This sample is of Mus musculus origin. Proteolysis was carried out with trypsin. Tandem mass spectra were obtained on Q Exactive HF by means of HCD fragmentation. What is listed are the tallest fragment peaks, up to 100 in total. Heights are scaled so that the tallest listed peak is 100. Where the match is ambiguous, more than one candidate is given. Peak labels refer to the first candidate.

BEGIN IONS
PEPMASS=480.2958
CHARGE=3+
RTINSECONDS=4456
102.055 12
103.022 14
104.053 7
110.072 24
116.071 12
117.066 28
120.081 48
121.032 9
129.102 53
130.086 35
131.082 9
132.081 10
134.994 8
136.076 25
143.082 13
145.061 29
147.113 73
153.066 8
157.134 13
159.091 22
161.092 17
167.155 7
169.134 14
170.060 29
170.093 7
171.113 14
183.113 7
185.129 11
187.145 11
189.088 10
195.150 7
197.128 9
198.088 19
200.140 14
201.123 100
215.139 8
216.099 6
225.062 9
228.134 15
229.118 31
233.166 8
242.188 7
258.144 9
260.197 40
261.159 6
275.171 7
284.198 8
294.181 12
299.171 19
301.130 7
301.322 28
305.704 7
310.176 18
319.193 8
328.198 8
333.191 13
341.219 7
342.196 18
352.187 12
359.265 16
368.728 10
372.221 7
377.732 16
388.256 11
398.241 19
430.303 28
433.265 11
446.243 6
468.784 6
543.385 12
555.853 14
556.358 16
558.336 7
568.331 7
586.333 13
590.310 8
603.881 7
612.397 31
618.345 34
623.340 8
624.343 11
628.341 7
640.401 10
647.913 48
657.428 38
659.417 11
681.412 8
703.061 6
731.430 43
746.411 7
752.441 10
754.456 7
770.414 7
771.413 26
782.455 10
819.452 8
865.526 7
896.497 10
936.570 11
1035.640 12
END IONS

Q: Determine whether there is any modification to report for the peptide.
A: No, nothing to report.

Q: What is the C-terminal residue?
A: Lysine, K.

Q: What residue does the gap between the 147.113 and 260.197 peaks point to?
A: A residue mass of 113.084, that of leucine or isoleucine (L/I), matches the observed gap of 113.084.

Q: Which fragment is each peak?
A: 117.066 is a2; 129.102 is y1-H2O; 130.086 is y1-NH3; 145.061 is b2; 147.113 is y1; 198.088 is b3-H2O; 216.099 is b3; 242.188 is y2-H2O; 260.197 is y2; 284.198 is internal LAV; 299.171 is internal NLA; 333.191 is b7-H2O(2+); 342.196 is b7(2+); 359.265 is y3; 398.241 is internal VNLA; 430.303 is y4; 543.385 is y5; 555.853 is y10(2+); 556.358 is y10(2+) M+1; 558.336 is a6; 586.333 is b6; 603.881 is y11-NH3(2+); 612.397 is y11(2+); 640.401 is y6-NH3; 647.913 is y12(2+); 657.428 is y6; 754.456 is a8; 782.455 is b8; 896.497 is b9

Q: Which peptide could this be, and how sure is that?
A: GSALRTPVNLAVLK 0.99

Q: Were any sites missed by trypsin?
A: Missed cleavages: 1; C-terminal to R5.

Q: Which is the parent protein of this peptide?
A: Glutamate receptor 3 (Gria3, Q9Z2W9), residues 765 to 778.